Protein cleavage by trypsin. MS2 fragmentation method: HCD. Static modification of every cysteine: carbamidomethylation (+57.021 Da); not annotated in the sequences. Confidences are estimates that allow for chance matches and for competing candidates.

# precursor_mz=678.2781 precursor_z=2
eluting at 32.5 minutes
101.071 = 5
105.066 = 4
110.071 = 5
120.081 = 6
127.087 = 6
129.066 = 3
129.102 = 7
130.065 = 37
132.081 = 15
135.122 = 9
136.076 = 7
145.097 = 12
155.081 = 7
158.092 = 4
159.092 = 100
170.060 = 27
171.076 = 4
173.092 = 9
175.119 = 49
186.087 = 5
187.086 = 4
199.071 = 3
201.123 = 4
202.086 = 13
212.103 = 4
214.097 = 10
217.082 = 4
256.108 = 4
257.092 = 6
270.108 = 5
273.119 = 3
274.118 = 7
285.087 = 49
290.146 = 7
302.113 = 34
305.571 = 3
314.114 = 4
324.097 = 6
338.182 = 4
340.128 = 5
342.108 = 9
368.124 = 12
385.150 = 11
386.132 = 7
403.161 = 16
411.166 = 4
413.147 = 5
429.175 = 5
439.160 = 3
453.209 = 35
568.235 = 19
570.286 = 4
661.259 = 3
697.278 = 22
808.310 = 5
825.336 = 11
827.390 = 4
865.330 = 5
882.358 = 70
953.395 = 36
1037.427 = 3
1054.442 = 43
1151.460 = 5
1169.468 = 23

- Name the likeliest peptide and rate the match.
  WDTAGQEDYDR (prob. 99%)

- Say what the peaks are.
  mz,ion
101.07,imm. Q
129.07,internal AG
136.08,imm. Y
145.10,internal TA-28
155.08,internal TA-18
158.09,y1-17
159.09,imm. W
173.09,internal TA
175.12,y1
186.09,internal GQ
199.07,internal DT-18
217.08,internal DT
273.12,y2-17
274.12,a2
290.15,y2
302.11,b2
385.15,b3-18
403.16,b3
453.21,y3
568.24,y4
697.28,y5
808.31,y6-17
825.34,y6
865.33,y7-17
882.36,y7
953.40,y8
1054.44,y9
1151.46,y10-18
1169.47,y10

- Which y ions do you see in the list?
  y1, y2, y3, y4, y5, y6, y7, y8, y9 and y10.

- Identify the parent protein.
  Transforming protein RhoA (Rhoa, Q9QUI0), residues 58 to 68 (not unique: other genes encoding it, 6).

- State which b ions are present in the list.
  b2 and b3.

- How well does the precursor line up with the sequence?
  From the calculated m/z, 678.2786, an error of -0.7 ppm follows.